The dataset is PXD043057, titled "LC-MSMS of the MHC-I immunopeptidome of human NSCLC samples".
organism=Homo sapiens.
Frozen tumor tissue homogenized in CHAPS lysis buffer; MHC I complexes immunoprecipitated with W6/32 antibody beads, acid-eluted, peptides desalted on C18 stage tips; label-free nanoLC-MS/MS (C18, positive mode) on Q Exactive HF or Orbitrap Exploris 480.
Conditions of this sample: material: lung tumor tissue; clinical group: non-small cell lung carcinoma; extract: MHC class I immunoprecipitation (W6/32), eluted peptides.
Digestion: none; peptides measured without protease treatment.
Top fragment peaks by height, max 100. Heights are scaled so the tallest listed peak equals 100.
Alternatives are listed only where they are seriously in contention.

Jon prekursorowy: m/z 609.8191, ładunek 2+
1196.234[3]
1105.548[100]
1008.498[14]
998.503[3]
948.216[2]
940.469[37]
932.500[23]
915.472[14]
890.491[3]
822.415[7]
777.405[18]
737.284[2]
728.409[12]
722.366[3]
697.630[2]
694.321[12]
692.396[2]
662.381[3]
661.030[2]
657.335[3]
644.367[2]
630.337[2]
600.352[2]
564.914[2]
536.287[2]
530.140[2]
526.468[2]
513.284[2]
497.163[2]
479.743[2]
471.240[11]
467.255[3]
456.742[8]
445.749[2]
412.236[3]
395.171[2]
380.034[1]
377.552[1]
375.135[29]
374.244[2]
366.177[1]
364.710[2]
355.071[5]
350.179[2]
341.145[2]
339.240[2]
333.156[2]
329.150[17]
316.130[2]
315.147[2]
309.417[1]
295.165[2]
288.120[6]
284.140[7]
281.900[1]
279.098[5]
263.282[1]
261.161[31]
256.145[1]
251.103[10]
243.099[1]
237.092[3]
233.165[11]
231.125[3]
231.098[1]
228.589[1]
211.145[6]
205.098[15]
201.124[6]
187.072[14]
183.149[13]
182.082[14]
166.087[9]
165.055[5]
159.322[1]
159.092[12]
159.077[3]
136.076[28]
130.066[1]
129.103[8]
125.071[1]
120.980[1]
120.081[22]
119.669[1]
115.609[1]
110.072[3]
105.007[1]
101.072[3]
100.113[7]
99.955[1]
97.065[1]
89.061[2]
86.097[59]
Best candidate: IPWKHIDYF - 98%
PTMs: none
Elemental formula: C62H83N13O13
Calculated mass: 1217.6233 Da
Share of listed intensity explained: 50%
Cleavages seen: 7 of 8
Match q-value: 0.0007
Protein match: Unconventional myosin-Id (MYO1D, O94832)
Position in protein: 428-436
Organism: Homo sapiens
Precursor neutral mass: 1217.624 Da
Stretches of unproven order: I6-D7
Assignments:
1105.55  y8
86.10  L/I immonium
136.08  Y immonium
120.08  F immonium
777.41  PWKHID internal
329.15  y2
1008.50  y7
183.15  a2
159.09  W immonium
694.32  y5
251.10  DY-CO internal
166.09  y1
822.42  y6
284.14  PW internal
211.15  b2
279.10  DY internal
110.07  H immonium
890.49  b7
662.38  b5
412.24  PWK internal
644.37  b5-H2O
445.75  b7^2
366.18  HID internal
256.15  PW-CO internal